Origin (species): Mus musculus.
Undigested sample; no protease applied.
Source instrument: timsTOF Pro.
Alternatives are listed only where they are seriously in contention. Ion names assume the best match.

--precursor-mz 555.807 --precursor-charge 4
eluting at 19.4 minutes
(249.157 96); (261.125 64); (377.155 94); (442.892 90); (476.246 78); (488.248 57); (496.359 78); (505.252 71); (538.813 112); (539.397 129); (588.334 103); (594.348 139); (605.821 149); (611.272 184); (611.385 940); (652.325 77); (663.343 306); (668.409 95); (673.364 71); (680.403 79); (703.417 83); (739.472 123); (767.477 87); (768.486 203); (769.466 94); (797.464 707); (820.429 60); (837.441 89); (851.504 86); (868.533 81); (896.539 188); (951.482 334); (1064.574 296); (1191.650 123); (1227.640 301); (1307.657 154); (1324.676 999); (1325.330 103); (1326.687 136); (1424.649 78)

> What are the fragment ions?
505.25 is y4; 652.33 is y5; 837.44 is y7; 951.48 is y8; 476.25 is y8^2; 1064.57 is y9; 1227.64 is y10; 1324.68 is y11; 496.36 is b4; 611.39 is b5; 797.46 is b6; 896.54 is b7; 820.43 is y7-NH3; 1307.66 is y11-NH3; 769.47 is a6; 868.53 is a7; 488.25 is int. PYIN; 673.36 is int. PYINGK

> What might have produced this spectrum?
RLILDWVPYINGKFKKDD
Posterior probability: 0.99
Could also be: -